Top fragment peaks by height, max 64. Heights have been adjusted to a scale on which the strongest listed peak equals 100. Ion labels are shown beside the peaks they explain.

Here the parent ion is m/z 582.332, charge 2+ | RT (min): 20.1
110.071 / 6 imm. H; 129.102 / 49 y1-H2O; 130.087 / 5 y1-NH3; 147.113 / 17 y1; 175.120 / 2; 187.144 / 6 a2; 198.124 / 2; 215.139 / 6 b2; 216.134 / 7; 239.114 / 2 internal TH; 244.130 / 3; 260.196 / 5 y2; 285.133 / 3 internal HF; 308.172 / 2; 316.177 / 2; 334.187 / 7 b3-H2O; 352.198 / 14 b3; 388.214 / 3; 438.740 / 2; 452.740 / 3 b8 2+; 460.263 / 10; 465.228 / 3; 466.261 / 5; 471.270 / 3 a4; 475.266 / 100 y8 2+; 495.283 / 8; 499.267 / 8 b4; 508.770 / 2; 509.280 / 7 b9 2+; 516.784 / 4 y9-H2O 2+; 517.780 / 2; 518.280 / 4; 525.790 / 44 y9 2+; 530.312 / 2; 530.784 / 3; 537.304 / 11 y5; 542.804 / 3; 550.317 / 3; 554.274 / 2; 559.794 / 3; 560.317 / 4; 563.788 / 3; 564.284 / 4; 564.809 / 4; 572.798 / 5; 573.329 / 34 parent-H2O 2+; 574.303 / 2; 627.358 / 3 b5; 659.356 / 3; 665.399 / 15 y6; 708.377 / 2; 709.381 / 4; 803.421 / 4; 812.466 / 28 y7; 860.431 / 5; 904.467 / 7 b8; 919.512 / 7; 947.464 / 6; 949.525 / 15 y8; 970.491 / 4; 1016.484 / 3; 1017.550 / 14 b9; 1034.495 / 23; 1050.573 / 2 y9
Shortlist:
1. ITHFKGGYLK (confidence 99%)
Mods: none
Elemental formula: C56H86N14O13
Bond coverage: 7 of 9
Precursor neutral mass: 1162.649 Da
Order taken from the database: G6-Y8

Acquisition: Sample conditions: run type: standard. Precursor fragmentation: HCD. No biological sample was used; the peptides were synthesised.